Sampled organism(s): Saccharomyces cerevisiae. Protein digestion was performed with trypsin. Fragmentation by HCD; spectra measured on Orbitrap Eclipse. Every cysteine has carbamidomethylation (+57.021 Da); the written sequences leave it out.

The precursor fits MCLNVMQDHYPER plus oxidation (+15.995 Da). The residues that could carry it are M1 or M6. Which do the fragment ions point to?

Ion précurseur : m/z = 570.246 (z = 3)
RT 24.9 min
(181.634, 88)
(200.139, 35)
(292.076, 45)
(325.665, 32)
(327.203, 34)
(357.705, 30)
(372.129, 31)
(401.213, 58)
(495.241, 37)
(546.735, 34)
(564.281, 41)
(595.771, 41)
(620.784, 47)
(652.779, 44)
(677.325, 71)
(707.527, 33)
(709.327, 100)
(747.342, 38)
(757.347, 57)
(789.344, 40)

The peptide is MCLNVM(+15.99)QDHYPER; the site is M6. The site that agrees with b2 at 292.076, y10^2+ at 652.779 and y11^2+ at 709.327 is M6 and not M1.

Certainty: 0.99
Marked peaks:
  292.076 b2
  327.203 internal LNV
  401.213 y3
  564.281 y4
  595.771 y9^2+
  620.784 y10-CH4SO^2+
  652.779 y10^2+
  677.325 y11-CH4SO^2+
  709.327 y11^2+
  757.347 y12-CH4SO^2+
  789.344 y12^2+